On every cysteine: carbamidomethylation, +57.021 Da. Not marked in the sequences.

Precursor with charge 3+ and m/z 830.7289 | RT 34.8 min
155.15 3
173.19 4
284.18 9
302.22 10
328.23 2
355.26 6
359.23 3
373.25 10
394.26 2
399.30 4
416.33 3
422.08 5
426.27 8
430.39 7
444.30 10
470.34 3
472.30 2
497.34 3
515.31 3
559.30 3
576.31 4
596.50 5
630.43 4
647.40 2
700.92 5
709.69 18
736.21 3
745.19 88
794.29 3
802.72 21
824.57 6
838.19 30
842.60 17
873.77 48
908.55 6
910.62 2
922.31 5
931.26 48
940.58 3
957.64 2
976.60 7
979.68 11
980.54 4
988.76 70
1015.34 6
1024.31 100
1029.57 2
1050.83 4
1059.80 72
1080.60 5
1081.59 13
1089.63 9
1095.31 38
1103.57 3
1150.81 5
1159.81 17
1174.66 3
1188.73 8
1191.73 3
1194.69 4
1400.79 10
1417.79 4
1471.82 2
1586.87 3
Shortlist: {"ATEAAADDAADAPEAYDALLDRVR": 0.99}
Modified residues: none | Theoretical neutral mass: 2489.1670 Da | Error: -0.9 ppm | Explained intensity: 85% | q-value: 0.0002 | Measured neutral mass: 2489.165 Da | Order taken from the database: A1-T2, P13-E14, A15-Y16, A18-D21, R22-R24
Peaks accounted for: 1024.31: y19++ | 745.19: y13++ | 1059.80: y20++ | 988.76: y18++ | 931.26: y17++ | 873.77: y16++ | 1095.31: y21++ | 838.19: y15++ | 802.72: y14++ | 709.69: y12++ | 1159.81: y22++ | 842.60: y7 | 979.68: y18-H2O++ | 373.25: b4 | 1400.79: y12-NH3 | 444.30: b5 | 302.22: b3 | 284.18: b3-H2O | 426.27: b5-H2O | 430.39: y3 | 824.57: y7-H2O | 355.26: b4-H2O | 596.50: y10++ | 422.08: y7++ | 1417.79: y12 | 173.19: b2 | 630.43: b7 | 1103.57: y9-NH3 | 1174.66: y10-NH3 | 515.31: b6 | 155.15: b2-H2O | 1191.73: y10 | 416.33: a5 | 1586.87: y14-NH3 | 940.58: y8-NH3 | 957.64: y8 | 1471.82: y13-NH3

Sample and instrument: Experimental condition: run type: fraction series; organism: Candidatus Nanohaloarchaeum antarcticus with Halorubrum lacusprofundi (enrichment co-culture); material: cells (whole cell protein extract); extract: SDS-PAGE gel slice, in-gel trypsin digest; fraction: gel slice 52-95 kDa. Digested with trypsin. Mass spectrometer used: Orbitrap Fusion Lumos. MS2 resolution: low (0.5 m/z tolerance).